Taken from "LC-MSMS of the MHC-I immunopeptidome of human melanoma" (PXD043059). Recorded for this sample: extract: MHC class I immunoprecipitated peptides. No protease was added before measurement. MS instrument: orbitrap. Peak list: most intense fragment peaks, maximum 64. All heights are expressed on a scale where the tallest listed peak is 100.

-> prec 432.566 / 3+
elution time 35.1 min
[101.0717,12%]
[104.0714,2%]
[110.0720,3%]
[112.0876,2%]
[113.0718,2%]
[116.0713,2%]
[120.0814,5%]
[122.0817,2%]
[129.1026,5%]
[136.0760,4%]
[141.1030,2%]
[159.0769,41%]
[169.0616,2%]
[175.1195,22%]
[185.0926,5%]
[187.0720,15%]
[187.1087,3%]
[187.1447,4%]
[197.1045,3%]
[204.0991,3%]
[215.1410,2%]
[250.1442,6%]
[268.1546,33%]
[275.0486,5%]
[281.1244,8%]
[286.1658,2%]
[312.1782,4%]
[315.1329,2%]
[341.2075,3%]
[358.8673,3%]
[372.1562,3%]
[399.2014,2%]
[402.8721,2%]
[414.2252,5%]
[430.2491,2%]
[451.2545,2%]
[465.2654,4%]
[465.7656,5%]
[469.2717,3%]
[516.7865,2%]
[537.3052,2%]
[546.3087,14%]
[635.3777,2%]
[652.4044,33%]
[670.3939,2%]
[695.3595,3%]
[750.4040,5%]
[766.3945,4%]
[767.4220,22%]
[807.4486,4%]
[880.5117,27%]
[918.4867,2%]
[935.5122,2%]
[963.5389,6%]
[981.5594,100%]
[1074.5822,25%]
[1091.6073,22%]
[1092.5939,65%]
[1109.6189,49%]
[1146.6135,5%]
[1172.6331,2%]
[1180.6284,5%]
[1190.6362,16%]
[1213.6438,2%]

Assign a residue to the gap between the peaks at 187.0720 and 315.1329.
The gap equals 128.0609 and corresponds to glutamine (Q), which has a residue mass of 128.0586.

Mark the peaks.
175.1195 is y1, 312.1782 is y2, 652.4044 is y5, 767.4220 is y6, 880.5117 is y7, 981.5594 is y8, 1109.6189 is y9, 187.0720 is b2, 315.1329 is b3, 451.2545 is y3-NH3, 635.3777 is y5-NH3, 750.4040 is y6-NH3, 963.5389 is y8-H2O, 1091.6073 is y9-H2O, 1092.5939 is y9-NH3, 546.3087 is y9-H2O^2+, 169.0616 is b2-H2O, 159.0769 is a2, 187.1447 is internal TL-CO, 215.1410 is internal TL, 101.0717 is imm. Q, 110.0720 is imm. H, 112.0876 is imm. R-NH3

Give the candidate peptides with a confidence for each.
DAQTLDAIRHR
Confidence in the match: near certain